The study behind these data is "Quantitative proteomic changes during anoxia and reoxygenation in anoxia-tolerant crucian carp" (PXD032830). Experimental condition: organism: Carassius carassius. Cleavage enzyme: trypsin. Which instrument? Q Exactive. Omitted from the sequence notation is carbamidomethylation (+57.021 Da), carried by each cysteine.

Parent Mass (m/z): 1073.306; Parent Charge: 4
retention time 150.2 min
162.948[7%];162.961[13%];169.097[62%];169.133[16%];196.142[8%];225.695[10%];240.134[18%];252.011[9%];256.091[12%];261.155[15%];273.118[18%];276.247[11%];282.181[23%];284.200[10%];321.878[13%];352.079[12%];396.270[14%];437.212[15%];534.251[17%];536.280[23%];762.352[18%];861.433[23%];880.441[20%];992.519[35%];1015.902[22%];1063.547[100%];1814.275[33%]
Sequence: AVEHVNQTIAPALISQGIPVVEQEKIDQFMLELDGTDNK (0.60)
Neutral mass: 4289.195 Da
Assigned peaks: 169.097 (AP internal); 240.134 (APA internal); 261.155 (y2); 273.118 (SQG internal); 282.181 (IAP internal); 437.212 (b4); 534.251 (y5); 536.280 (b5); 762.352 (y7); 992.519 (b9); 1063.547 (b10)